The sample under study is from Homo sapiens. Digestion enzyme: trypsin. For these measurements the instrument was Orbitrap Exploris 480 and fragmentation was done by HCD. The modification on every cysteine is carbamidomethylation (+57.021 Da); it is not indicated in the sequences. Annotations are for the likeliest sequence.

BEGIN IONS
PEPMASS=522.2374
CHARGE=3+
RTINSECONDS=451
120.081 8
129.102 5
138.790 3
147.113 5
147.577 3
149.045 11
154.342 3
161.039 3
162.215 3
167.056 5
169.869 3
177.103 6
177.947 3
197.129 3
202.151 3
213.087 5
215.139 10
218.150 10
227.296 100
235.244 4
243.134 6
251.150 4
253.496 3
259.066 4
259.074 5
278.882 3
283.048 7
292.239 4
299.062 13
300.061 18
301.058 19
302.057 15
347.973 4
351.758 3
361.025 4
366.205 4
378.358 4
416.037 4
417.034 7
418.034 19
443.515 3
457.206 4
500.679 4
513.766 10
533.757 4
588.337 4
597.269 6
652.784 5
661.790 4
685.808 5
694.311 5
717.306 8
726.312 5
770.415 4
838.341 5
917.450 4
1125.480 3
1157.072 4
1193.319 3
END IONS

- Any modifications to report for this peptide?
  Yes (oxidation on M4 and oxidation on M6).

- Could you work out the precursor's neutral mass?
  1563.690 Da; that is (m/z − 1.00728) times 3.

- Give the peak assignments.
  147.113 y1, 218.150 y2, 770.415 y7, 917.450 y8, 597.269 y10^2, 661.790 y11^2, 726.312 y12^2, 243.134 b2, 129.102 y1-H2O, 652.784 y11-H2O^2, 694.311 y12-CH4SO^2, 717.306 y12-H2O^2, 215.139 a2

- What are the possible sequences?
  * IEEM[Oxidation]EM[Oxidation]TNSHLAK (99%)

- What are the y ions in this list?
  y1, y2, y7, y8, y10, y11 and y12.

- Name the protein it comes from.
  Leucine-rich repeat flightless-interacting protein 2 (LRRFIP2, Q9Y608), residues 693 to 705.

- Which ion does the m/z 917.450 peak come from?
  That peak, m/z 917.450, is y8: the last 8 residues (MTNSHLAK), charge 1+.

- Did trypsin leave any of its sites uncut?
  No missed sites.